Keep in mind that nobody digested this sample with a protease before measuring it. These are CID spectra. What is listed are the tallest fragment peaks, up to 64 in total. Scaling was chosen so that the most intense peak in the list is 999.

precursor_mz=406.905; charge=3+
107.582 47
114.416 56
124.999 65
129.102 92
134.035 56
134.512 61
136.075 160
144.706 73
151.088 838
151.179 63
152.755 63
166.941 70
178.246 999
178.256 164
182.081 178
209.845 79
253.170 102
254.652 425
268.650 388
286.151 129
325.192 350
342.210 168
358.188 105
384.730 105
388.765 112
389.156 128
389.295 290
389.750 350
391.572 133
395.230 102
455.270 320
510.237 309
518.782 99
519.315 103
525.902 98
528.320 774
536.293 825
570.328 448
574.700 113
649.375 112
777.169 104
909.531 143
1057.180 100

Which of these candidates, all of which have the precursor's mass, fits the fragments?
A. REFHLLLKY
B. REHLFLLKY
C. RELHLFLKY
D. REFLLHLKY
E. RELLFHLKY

C

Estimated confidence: confident, 99%
Ions assigned:
136.075 → imm. Y
182.081 → y1
268.650 → b4²⁺
286.151 → b2
325.192 → b5²⁺
342.210 → y5²⁺
455.270 → b7²⁺
519.315 → b8²⁺
536.293 → b4
570.328 → y4
649.375 → b5
909.531 → b7